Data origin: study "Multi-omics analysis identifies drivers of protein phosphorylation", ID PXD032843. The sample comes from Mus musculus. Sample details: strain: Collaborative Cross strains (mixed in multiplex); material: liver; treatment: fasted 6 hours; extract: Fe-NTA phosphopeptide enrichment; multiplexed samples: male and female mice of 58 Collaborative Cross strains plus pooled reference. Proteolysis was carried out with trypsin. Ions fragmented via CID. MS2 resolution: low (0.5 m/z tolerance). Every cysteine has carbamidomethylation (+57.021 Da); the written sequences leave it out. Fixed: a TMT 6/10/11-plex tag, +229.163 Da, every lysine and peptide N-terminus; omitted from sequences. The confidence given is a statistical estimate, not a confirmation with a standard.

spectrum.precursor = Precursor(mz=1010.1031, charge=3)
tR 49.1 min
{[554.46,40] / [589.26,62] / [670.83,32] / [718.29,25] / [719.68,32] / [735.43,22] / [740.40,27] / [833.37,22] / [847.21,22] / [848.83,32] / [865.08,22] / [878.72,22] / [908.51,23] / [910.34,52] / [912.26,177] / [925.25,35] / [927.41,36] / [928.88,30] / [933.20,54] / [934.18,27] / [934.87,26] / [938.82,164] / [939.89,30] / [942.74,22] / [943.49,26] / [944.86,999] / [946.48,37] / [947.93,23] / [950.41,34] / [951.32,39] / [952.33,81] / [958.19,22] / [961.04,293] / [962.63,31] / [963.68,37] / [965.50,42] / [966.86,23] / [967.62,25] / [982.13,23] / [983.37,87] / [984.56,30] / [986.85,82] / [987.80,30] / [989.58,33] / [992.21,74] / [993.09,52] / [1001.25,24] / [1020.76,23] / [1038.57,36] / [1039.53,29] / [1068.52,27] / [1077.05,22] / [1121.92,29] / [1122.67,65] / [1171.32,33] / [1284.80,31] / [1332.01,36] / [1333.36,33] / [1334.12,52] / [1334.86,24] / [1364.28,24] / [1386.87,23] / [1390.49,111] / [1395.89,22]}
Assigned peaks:
ion	m/z
y7	589.26
y8	718.29
y9	847.21
b12-H3PO4++	848.83
y16++	912.26
Best candidate: KAGPLGGS[Phospho]S[Phospho]YEEEEEEEGGGGGER [tentative] or KAGPLGGS[Phospho]SY[Phospho]EEEEEEEGGGGGER [doubtful] or KAGPLGGSS[Phospho]Y[Phospho]EEEEEEEGGGGGER [doubtful]
Species: Mus musculus